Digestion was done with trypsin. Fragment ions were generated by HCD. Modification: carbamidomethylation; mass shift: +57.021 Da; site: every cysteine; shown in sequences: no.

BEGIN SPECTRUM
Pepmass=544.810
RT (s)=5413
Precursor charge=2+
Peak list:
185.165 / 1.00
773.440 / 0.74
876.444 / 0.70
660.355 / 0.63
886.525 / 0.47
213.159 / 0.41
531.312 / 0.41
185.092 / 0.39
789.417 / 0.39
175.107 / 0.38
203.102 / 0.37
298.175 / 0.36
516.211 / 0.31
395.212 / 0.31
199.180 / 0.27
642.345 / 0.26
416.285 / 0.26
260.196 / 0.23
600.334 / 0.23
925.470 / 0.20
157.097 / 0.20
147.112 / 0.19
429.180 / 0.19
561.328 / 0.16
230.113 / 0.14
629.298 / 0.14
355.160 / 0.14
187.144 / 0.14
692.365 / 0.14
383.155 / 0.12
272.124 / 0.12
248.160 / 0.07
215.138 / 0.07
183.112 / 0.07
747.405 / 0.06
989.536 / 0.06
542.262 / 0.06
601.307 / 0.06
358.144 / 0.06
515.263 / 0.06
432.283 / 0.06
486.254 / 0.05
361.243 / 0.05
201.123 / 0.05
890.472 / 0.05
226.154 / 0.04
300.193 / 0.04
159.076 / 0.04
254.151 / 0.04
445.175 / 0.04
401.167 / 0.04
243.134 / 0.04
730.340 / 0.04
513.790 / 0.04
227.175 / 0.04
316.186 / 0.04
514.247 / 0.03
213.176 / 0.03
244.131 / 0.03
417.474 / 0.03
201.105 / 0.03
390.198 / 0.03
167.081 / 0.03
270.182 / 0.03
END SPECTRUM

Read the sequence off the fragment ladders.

With m/z 544.810 and charge 2+, the precursor has a neutral mass of 1087.605 Da.

We read the y series from the C-terminus, starting from water plus a proton (19.018):
y1 147.112: +128.094 = K
y2 248.160: +101.048 = T
y3 361.243: +113.083 = L/I
y4 432.283: +71.040 = A
y5 561.328: +129.045 = E
y6 692.365: +131.037 = M
y7 789.417: +97.052 = P
y8 876.444: +87.027 = S
y9 989.536: +113.092 = L/I
Whole peptide (MH+) minus the last y ion: 99.08 = V

b ladder (N-terminus first), start = proton (1.007):
b2 213.159: +212.152 = a gap that may be L/I + V (this step gives no order)
b3 300.193: +87.034 = S

Result: VISPMEAITK, 1087.595 Da (calculated). The mass differences alone cannot distinguish L from I.

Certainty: 0.90
Ion assignments: 147.112 -> y1, 248.160 -> y2, 361.243 -> y3, 432.283 -> y4, 561.328 -> y5, 692.365 -> y6, 789.417 -> y7, 395.212 -> y7^2+, 876.444 -> y8, 989.536 -> y9, 213.159 -> b2, 300.193 -> b3, 185.165 -> a2, 298.175 -> internal-ISP, 358.144 -> internal-PME, 429.180 -> internal-PMEA, 445.175 -> internal-SPME, 542.262 -> internal-PMEAI